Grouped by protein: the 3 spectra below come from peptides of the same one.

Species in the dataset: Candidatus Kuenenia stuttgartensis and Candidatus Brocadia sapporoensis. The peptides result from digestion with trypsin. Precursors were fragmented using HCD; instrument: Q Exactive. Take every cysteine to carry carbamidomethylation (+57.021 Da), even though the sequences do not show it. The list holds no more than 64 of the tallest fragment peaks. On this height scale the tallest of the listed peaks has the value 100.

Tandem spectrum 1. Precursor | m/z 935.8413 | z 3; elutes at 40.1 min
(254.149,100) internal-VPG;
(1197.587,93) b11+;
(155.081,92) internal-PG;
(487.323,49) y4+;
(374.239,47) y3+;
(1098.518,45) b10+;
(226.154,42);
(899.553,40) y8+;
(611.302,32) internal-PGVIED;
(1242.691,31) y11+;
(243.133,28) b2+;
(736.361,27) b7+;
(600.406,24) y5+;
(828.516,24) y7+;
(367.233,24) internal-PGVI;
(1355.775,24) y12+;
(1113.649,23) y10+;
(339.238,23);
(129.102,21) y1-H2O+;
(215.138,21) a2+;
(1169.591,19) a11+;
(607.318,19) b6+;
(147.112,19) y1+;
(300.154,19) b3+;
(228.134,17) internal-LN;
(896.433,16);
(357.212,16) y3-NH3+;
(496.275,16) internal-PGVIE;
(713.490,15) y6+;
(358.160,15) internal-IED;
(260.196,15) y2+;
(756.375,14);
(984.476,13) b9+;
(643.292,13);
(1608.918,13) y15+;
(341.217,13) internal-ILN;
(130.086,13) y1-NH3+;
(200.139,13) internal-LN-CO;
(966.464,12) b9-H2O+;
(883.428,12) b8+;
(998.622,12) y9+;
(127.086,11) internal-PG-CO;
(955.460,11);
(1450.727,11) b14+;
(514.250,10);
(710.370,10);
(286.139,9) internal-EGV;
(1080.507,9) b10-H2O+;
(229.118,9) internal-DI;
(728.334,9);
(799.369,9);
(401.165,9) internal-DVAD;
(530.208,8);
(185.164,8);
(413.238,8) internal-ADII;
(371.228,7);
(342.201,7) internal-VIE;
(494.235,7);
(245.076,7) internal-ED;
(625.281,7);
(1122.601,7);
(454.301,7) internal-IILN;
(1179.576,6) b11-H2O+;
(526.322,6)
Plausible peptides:
- IEGVAHEFTNVPGVIEDVADIILNIK (very high)

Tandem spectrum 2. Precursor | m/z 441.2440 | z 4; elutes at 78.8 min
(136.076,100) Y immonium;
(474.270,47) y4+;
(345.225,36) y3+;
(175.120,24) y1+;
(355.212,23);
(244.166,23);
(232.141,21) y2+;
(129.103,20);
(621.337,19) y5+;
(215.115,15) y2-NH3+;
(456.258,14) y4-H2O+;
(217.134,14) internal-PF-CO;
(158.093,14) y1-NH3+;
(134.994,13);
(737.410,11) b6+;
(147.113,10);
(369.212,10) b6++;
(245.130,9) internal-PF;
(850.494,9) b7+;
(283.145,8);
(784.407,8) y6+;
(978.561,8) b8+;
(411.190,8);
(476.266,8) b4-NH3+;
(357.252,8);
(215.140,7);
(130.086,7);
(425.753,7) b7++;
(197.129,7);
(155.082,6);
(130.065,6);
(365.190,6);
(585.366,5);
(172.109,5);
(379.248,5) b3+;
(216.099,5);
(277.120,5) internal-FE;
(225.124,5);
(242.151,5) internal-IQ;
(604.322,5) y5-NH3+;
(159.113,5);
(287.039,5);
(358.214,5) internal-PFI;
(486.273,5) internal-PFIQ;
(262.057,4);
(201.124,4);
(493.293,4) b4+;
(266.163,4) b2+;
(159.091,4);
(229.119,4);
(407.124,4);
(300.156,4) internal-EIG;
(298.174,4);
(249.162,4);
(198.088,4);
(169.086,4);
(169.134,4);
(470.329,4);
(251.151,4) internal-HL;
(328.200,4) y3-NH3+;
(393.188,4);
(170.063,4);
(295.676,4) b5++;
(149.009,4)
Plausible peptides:
- KHLNPFIQYFEIGR (very high)

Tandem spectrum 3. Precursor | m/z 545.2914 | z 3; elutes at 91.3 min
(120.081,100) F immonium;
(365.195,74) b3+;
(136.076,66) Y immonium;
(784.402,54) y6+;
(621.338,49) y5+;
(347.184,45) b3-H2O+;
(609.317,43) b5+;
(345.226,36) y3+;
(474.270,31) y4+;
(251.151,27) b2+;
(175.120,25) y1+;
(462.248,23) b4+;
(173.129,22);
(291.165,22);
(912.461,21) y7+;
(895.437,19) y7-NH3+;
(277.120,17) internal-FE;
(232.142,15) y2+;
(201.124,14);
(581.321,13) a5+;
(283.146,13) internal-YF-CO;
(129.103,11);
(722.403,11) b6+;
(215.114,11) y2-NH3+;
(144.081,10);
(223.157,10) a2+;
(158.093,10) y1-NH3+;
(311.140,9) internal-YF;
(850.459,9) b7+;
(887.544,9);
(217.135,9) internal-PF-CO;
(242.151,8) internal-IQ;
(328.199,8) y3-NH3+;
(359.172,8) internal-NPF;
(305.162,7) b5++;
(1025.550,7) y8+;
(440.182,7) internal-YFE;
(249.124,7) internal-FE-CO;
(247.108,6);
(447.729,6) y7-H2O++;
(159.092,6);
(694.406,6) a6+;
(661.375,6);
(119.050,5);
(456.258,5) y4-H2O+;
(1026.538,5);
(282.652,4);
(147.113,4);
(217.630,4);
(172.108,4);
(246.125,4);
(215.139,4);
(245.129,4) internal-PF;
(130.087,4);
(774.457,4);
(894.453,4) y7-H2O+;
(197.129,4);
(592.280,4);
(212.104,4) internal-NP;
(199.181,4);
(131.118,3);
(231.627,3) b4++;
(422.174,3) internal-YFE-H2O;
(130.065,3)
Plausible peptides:
- HLNPFIQYFEIGR (very high)

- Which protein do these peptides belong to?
  DNA-directed RNA polymerase subunit alpha (rpoA, Q1Q168, Kuenenia stuttgartiensis).

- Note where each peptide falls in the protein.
  IEGVAHEFTNVPGVIEDVADIILNIK (63-88), KHLNPFIQYFEIGR (224-237), HLNPFIQYFEIGR (225-237).

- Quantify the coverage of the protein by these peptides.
  40/338 residues (12%).